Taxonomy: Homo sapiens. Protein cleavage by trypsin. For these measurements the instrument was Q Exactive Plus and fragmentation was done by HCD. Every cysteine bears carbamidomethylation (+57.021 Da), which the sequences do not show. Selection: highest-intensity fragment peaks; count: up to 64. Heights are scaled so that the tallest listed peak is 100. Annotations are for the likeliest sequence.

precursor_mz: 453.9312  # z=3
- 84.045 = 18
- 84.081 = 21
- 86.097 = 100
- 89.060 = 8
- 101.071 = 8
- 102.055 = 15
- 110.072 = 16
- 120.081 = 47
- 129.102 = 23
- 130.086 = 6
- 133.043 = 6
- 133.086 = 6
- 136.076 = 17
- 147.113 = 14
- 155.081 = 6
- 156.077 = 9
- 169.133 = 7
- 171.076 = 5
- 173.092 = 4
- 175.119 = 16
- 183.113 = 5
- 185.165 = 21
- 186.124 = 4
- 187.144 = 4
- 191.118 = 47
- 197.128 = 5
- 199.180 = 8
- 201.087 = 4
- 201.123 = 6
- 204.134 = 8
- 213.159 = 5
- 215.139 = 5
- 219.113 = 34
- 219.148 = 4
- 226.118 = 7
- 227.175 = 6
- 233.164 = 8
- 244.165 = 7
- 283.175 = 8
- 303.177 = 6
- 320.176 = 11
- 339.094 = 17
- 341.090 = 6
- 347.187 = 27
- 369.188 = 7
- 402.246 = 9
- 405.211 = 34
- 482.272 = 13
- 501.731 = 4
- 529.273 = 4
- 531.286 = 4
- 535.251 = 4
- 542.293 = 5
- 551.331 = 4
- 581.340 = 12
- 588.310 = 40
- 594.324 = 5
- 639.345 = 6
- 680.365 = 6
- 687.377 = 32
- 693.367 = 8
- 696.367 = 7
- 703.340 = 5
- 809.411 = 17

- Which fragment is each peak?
  y1 147.11, y2 244.17, y3++ 191.12, y5 551.33, b3 369.19, b4 482.27, b5 581.34, y1-H2O 129.10, y1-NH3 130.09, immonium E-H2O 84.05, immonium K-NH3 84.08, immonium L/I 86.10, immonium E 102.06, immonium H 110.07

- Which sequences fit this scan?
  RPDLVVEVAHPK 0.99
Likely also present: AFVGEVGAR, charge 2, m/z 453.25; its peaks: y1 175.12, b2 219.11, y3 303.18, y4 402.25, y5 531.29, y6 588.31, y7 687.38